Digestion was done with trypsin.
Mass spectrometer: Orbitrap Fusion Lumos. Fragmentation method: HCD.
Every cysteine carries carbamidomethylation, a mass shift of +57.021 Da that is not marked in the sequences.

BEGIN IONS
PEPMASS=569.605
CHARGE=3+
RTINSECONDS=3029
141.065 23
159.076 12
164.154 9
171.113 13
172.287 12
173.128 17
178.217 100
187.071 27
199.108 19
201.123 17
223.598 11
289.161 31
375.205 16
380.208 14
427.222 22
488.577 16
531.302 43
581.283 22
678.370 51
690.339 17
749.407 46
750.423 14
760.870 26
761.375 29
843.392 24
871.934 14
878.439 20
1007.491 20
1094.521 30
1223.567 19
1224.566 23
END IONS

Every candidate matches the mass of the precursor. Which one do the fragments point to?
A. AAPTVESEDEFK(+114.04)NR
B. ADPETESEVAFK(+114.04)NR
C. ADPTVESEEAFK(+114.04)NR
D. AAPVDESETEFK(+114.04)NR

The answer is C, ADPTVESEEAFK(+114.04)NR.

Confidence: 0.99
Ion assignments:
- y2, 289.161
- y3, 531.302
- y4, 678.370
- y5, 749.407
- y5++, 375.205
- y6, 878.439
- y7, 1007.491
- y8, 1094.521
- y9, 1223.567
- y12++, 760.870
- b2, 187.071
- a2, 159.076
- int. PT-CO, 171.113
- int. TV-CO, 173.128
- int. PT, 199.108
- int. TV, 201.123
- int. PTVE, 427.222
- y12++ isotope, 761.375
- y9 isotope, 1224.566